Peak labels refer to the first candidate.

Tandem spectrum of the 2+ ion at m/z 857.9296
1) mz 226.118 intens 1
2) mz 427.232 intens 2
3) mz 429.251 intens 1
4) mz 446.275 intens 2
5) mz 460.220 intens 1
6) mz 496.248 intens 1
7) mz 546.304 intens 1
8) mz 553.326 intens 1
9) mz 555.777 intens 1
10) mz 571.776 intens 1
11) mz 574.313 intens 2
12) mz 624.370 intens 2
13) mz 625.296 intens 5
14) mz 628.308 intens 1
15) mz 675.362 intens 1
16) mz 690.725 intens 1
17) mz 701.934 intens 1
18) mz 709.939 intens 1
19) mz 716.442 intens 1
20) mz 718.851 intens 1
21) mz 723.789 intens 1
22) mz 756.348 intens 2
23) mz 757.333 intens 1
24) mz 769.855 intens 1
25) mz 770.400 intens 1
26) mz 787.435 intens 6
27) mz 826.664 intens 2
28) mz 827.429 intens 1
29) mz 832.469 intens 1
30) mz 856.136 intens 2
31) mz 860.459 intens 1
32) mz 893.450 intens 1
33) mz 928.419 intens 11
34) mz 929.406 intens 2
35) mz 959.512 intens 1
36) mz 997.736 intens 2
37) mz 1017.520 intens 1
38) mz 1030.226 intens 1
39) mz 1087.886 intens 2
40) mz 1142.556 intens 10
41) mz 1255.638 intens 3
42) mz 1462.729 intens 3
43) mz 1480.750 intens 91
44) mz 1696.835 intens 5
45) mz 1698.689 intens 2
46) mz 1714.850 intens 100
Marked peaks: internal PQ at 226.12 | b4+ at 460.22 | y4+ at 496.25 | y9++ at 571.78 | internal PQLK(+86.04)A at 624.37 | y5+ at 625.30 | b12-NH3++ at 718.85 | b6-NH3+ at 770.40 | b6+ at 787.44 | y8+ at 928.42 | b8+ at 959.51 | y9+ at 1142.56 | y10+ at 1255.64 | y12-H2O+ at 1462.73 | y12+ at 1480.75 | precursor+ at 1714.85
Leading candidate: SFPQLK(+86.04)ATMEAYSR
ID confidence: 90%
Calculated monoisotopic mass: 1713.8396 Da
Precursor mass error: +2.9 ppm
Backbone bonds with an ion: 7 of 13
Neutral mass: 1713.845 Da

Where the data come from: The biological material was derived from Mus musculus. Digestion protease: trypsin. Data were collected on timsTOF Pro. Processing: isotope clusters collapsed and converted to charge 1; other peaks left as measured.